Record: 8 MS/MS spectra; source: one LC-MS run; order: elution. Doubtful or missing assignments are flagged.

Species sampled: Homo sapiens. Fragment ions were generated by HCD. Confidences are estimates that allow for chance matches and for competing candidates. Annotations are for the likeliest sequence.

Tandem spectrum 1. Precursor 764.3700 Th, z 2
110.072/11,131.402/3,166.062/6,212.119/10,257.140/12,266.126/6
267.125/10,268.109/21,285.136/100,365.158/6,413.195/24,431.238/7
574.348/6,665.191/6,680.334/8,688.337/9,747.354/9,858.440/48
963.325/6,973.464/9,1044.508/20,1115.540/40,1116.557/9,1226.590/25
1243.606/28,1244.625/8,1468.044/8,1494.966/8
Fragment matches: 431.238 y3; 688.337 y5; 858.440 y7; 973.464 y8; 1044.508 y9; 1115.540 y10; 1243.606 y11; 285.136 b2; 413.195 b3; 1226.590 y11-NH3; 267.125 b2-H2O; 257.140 a2; 266.126 int. HQ; 110.072 immonium H
Candidate peptides:
1) FHQAADGIQEQQR (prob. 99%)
From protein: Adenylosuccinate synthetase isozyme 2 (ADSS2, P30520)
Observed mass: 1526.725 Da

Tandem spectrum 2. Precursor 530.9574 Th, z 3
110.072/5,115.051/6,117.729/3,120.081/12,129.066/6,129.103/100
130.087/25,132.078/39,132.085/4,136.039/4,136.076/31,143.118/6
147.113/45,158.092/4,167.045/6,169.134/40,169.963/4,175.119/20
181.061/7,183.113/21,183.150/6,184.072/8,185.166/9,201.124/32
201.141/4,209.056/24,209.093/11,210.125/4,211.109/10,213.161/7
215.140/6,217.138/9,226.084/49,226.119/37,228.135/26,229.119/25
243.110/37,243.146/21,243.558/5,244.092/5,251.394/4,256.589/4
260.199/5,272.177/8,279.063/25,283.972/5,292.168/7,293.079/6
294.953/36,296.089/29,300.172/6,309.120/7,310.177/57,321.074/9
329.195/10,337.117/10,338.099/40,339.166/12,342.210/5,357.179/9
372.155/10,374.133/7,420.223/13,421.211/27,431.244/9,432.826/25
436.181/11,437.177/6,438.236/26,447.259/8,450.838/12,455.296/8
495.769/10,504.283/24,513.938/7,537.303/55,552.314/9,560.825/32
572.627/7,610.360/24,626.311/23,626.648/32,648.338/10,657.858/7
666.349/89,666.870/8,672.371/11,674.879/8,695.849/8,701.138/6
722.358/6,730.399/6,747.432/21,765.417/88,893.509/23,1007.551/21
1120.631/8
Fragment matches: 147.113 y1; 310.177 y2; 438.236 y3; 537.303 y4; 666.349 y5; 765.417 y6; 893.509 y7; 447.259 y7^2+; 1007.551 y8; 504.283 y8^2+; 1120.631 y9; 560.825 y9^2+; 610.360 y10^2+; 674.879 y11^2+; 243.110 b2; 372.155 b3; 129.103 y1-H2O; 130.087 y1-NH3; 292.168 y2-H2O; 420.223 y3-H2O; 421.211 y3-NH3; 211.109 y3-NH3^2+; 648.338 y5-H2O; 495.769 y8-NH3^2+; 552.314 y9-NH3^2+; 730.399 y12-NH3^2+; 226.084 b2-NH3; 185.166 int. VL-CO; 201.124 int. EV-CO; 213.161 int. VL; 228.135 int. LN; 229.119 int. EV; 243.146 int. NK; 339.166 int. QEV-H2O; 357.179 int. QEV; 455.296 int. VLNK; 136.076 immonium Y
Candidate peptides:
1) NQEVLNKVEVQYK (prob. 99%)
From protein: Adenylosuccinate synthetase isozyme 2 (ADSS2, P30520)
Observed mass: 1589.850 Da

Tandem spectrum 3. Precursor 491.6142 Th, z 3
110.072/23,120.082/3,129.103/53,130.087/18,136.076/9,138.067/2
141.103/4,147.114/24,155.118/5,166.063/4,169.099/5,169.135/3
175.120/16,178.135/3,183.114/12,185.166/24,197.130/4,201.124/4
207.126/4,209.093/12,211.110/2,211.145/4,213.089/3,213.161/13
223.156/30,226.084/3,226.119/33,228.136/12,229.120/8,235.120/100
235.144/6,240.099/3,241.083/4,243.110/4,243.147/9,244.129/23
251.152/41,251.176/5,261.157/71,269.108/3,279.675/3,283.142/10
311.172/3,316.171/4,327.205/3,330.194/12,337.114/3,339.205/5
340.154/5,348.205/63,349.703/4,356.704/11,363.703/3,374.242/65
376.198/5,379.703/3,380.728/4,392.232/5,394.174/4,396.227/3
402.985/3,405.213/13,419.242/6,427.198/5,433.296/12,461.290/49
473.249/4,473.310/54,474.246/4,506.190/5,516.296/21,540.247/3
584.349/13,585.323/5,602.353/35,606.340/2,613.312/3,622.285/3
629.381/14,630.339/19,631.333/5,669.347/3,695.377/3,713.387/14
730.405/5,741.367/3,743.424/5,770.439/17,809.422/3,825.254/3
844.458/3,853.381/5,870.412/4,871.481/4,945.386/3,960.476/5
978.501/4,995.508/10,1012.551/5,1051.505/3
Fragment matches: 147.114 y1; 261.157 y2; 374.242 y3; 473.310 y4; 602.353 y5; 844.458 y7; 1012.551 y9; 211.145 b2; 348.205 b3; 461.290 b4; 279.675 b5^2+; 629.381 b6; 743.424 b7; 871.481 b8; 129.103 y1-H2O; 130.087 y1-NH3; 243.147 y2-H2O; 244.129 y2-NH3; 585.323 y5-NH3; 713.387 y6-NH3; 356.704 y6-H2O^2+; 330.194 b3-H2O; 363.703 b7-NH3^2+; 433.296 a4; 141.103 int. PA-CO; 169.099 int. PA; 185.166 int. VL-CO; 201.124 int. EV-CO; 207.126 int. PH-CO; 211.110 int. EV-H2O; 213.161 int. VL; 223.156 int. HI-CO; 228.136 int. LN; 229.120 int. EV; 235.120 int. PH; 243.110 int. NQ; 251.152 int. HI; 283.142 int. PAN; 327.205 int. VLN; 396.227 int. IPAN; 419.242 int. HIPA; 516.296 int. PHIPA; 540.247 int. PANQE; 630.339 int. PHIPAN; 110.072 immonium H
Candidate peptides:
1) IPHIPANQEVLNK (prob. 99%)
From protein: Adenylosuccinate synthetase isozyme 2 (ADSS2, P30520)
Observed mass: 1471.821 Da

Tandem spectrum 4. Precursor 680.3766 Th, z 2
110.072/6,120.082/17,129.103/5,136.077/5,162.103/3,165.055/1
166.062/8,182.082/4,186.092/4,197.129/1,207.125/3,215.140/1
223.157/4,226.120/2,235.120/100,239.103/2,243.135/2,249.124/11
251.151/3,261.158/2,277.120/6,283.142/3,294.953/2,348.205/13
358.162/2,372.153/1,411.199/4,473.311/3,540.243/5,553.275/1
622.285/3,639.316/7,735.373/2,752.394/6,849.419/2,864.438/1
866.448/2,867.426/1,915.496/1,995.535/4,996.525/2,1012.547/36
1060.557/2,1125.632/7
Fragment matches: 261.158 y2; 473.311 y4; 915.496 y8; 1012.547 y9; 1125.632 y10; 235.120 b2; 348.205 b3; 129.103 y1-H2O; 207.125 a2; 223.157 int. HI-CO; 251.151 int. HI; 283.142 int. PAN; 372.153 int. NQE; 411.199 int. PANQ; 540.243 int. PANQE; 639.316 int. PANQEV; 110.072 immonium H
Candidate peptides:
1) PHIPANQEVLNK (prob. 90%)
From protein: Adenylosuccinate synthetase isozyme 2 (ADSS2, P30520)
Observed mass: 1358.739 Da

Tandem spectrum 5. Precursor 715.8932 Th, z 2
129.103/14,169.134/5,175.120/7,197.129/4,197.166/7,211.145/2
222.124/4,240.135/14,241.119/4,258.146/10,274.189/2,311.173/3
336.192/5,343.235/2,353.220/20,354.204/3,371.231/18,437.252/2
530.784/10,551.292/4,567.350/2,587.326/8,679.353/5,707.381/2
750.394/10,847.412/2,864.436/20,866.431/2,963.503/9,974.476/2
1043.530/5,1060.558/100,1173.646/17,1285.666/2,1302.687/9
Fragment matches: 175.120 y1; 274.189 y2; 437.252 y3; 551.292 y4; 679.353 y5; 750.394 y6; 864.436 y7; 963.503 y8; 1060.558 y9; 530.784 y9^2+; 1173.646 y10; 587.326 y10^2+; 1302.687 y11; 258.146 b2; 371.231 b3; 567.350 b5; 847.412 y7-NH3; 1043.530 y9-NH3; 1285.666 y11-NH3; 240.135 b2-H2O; 241.119 b2-NH3; 353.220 b3-H2O; 354.204 b3-NH3; 343.235 a3; 707.381 prec-NH3^2+; 169.134 int. PV-CO; 197.129 int. PV; 211.145 int. LP; 311.173 int. PVN
Candidate peptides:
1) KELPVNAQNYVR (prob. 99%)
From protein: Adenylosuccinate synthetase isozyme 2 (ADSS2, P30520)
Observed mass: 1429.772 Da

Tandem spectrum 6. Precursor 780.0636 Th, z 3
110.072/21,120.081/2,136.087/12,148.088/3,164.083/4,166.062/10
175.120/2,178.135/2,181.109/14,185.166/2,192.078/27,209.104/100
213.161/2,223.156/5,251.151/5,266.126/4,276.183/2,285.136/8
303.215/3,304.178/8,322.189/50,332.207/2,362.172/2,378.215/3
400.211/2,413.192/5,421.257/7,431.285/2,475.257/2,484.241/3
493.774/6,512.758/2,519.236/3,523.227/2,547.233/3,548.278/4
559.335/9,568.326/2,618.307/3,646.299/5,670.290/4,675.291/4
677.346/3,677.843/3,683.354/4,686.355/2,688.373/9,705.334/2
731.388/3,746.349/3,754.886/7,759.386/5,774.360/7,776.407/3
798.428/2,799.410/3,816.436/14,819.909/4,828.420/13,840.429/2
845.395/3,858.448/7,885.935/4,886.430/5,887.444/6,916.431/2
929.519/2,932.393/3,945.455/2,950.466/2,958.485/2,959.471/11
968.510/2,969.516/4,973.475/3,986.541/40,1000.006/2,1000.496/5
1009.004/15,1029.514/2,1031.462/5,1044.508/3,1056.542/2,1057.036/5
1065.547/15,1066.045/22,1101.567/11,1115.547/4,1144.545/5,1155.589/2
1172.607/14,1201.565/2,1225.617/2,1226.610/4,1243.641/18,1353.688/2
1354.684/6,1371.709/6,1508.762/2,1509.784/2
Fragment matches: 1172.607 y10; 1243.641 y11; 1371.709 y12; 686.355 y12^2+; 1508.762 y13; 754.886 y13^2+; 828.420 y14^2+; 885.935 y15^2+; 959.471 y16^2+; 1009.004 y17^2+; 1065.547 y18^2+; 209.104 b2; 322.189 b3; 421.257 b4; 568.326 b5; 683.354 b6; 484.241 b8^2+; 548.278 b9^2+; 840.429 b15^2+; 1155.589 y10-NH3; 1225.617 y11-H2O; 1226.610 y11-NH3; 1353.688 y12-H2O; 1354.684 y12-NH3; 677.346 y12-H2O^2+; 677.843 y12-NH3^2+; 819.909 y14-NH3^2+; 950.466 y16-H2O^2+; 1000.006 y17-H2O^2+; 1000.496 y17-NH3^2+; 1056.542 y18-H2O^2+; 1057.036 y18-NH3^2+; 304.178 b3-H2O; 181.109 a2; 185.166 int. LV-CO; 213.161 int. LV; 223.156 int. HL-CO; 251.151 int. HL; 266.126 int. HQ; 285.136 int. FH; 362.172 int. VFD; 475.257 int. LVFD; 547.233 int. FDFH; 110.072 immonium H; 120.081 immonium F; 886.430 y15^2+ M+1; 1066.045 y18^2+ M+1
Candidate peptides:
1) AHLVFDFHQAVDGLQ[Deamidated]EVQRQ (prob. 60%)
2) AHLVFDFHQAVDGLQEVQRQ[Deamidated] (prob. 25%)
3) AHLVFDFHQAVDGLQEVQ[Deamidated]RQ (prob. 10%)
The peaks do not settle the modification site.
From protein: Adenylosuccinate synthetase isozyme 1 (ADSS1, Q8N142)
Observed mass: 2337.169 Da

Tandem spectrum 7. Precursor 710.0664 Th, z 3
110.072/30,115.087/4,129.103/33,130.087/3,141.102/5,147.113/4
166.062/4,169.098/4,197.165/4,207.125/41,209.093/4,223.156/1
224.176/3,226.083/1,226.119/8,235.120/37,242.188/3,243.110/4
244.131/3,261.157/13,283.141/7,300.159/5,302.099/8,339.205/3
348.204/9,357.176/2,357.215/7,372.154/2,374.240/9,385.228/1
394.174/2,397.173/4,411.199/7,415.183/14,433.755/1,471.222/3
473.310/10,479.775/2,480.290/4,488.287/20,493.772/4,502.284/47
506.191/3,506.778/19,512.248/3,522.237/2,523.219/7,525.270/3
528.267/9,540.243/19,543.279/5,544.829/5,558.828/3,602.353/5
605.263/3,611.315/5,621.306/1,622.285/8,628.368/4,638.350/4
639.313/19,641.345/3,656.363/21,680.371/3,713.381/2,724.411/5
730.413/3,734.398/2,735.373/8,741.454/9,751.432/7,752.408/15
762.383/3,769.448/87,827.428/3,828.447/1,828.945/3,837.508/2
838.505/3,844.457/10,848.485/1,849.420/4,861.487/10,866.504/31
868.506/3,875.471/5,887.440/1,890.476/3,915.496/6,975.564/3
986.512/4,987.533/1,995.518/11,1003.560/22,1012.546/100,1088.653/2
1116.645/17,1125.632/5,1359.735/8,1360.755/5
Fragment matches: 147.113 y1; 261.157 y2; 374.240 y3; 473.310 y4; 602.353 y5; 730.413 y6; 844.457 y7; 915.496 y8; 1012.546 y9; 506.778 y9^2+; 1125.632 y10; 1359.735 y12; 680.371 y12^2+; 242.188 b2; 357.215 b3; 543.279 b5; 656.363 b6; 769.448 b7; 385.228 b7^2+; 866.504 b8; 433.755 b8^2+; 1003.560 b9; 502.284 b9^2+; 1116.645 b10; 558.828 b10^2+; 828.447 b15^2+; 129.103 y1-H2O; 130.087 y1-NH3; 244.131 y2-NH3; 713.381 y6-NH3; 827.428 y7-NH3; 995.518 y9-NH3; 224.176 b2-H2O; 339.205 b3-H2O; 525.270 b5-H2O; 638.350 b6-H2O; 751.432 b7-H2O; 848.485 b8-H2O; 493.772 b9-NH3^2+; 628.368 a6; 741.454 a7; 838.505 a8; 975.564 a9; 1088.653 a10; 141.102 int. PA-CO; 169.098 int. PA; 207.125 int. PH-CO; 235.120 int. PH; 243.110 int. NQ; 283.141 int. PAN; 300.159 int. GEI; 302.099 int. DGE; 348.204 int. IPH; 357.176 int. QEV; 372.154 int. NQE; 411.199 int. PANQ; 415.183 int. LDGE; 471.222 int. NQEV; 540.243 int. PANQE; 639.313 int. PANQEV; 110.072 immonium H
Candidate peptides:
1) KLDGEIIPHIPANQEVLNK (prob. 99%)
From protein: Adenylosuccinate synthetase isozyme 2 (ADSS2, P30520)
Observed mass: 2127.177 Da

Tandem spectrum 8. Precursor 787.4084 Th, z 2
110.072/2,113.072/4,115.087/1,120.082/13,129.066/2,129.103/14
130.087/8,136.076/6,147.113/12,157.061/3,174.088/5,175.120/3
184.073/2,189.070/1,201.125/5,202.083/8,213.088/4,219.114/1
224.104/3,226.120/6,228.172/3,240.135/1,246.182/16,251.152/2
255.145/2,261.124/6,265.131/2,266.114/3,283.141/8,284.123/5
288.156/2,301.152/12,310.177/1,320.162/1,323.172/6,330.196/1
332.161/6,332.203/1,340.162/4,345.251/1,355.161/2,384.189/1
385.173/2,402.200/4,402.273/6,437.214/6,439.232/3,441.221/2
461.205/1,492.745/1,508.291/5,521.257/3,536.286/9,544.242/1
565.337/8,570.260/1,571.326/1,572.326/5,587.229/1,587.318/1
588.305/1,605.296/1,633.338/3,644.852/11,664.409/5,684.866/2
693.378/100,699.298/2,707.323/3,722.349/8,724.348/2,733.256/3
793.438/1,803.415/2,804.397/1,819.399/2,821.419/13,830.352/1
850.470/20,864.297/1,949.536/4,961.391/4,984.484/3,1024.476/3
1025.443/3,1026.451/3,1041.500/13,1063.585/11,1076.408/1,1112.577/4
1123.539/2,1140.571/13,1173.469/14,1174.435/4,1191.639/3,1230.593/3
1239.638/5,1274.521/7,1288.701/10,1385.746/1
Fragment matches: 147.113 y1; 246.182 y2; 345.251 y3; 402.273 y4; 565.337 y5; 664.409 y6; 850.470 y8; 949.536 y9; 1063.585 y10; 1191.639 y11; 1288.701 y12; 644.852 y12^2+; 1385.746 y13; 693.378 y13^2+; 189.070 b2; 724.348 b7; 129.103 y1-H2O; 130.087 y1-NH3; 228.172 y2-H2O; 587.318 y11-H2O^2+; 684.866 y13-NH3^2+; 707.323 b7-NH3; 226.120 int. PQ; 320.162 int. VYG; 323.172 int. PPQ; 340.162 int. PQN; 437.214 int. PPQN; 439.232 int. PQNV; 536.286 int. PPQNV; 136.076 immonium Y
Candidate peptides:
1) GMPPQNVGEVYGVVK (prob. 99%)
From protein: Adenylosuccinate synthetase isozyme 2 (ADSS2, P30520)
Observed mass: 1572.802 Da